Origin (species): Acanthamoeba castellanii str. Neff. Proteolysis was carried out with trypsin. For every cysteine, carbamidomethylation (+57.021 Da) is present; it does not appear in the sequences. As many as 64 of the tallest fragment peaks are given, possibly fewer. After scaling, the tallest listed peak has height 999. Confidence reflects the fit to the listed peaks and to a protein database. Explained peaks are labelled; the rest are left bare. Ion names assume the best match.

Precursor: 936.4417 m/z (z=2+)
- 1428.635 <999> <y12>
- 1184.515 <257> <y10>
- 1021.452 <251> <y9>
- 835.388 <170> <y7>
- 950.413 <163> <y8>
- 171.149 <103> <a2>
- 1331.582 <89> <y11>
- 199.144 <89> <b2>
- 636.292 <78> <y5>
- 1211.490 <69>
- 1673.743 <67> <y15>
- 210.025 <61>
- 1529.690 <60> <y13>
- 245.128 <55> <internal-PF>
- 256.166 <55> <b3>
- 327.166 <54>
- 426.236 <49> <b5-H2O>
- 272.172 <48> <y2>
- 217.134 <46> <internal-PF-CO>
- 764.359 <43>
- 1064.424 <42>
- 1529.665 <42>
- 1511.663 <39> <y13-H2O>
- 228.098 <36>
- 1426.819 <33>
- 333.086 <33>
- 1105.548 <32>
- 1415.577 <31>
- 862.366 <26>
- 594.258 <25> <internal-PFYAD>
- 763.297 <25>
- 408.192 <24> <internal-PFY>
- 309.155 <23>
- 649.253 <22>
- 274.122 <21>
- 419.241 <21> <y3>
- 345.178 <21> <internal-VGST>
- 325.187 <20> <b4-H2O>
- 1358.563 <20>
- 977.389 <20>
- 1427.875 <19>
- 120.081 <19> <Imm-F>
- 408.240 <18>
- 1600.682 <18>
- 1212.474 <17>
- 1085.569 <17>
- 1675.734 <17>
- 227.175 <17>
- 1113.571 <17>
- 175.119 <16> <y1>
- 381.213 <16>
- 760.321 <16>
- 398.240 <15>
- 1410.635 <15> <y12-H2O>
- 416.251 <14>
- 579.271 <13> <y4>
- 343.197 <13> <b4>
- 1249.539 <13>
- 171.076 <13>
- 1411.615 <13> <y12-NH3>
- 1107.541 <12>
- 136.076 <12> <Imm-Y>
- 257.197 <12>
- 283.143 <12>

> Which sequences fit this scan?
* VVGSTPFYADAQGCFPR (0.99)

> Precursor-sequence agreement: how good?
Calculation gives m/z 936.4409, hence an error of +0.9 ppm.

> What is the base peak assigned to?
m/z 1428.635, ion y12, the last 12 residues (PFYADAQGCFPR), charge 1+.

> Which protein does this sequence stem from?
Uncharacterized protein (ACA1_083920, L8GYL6), residues 39 to 55.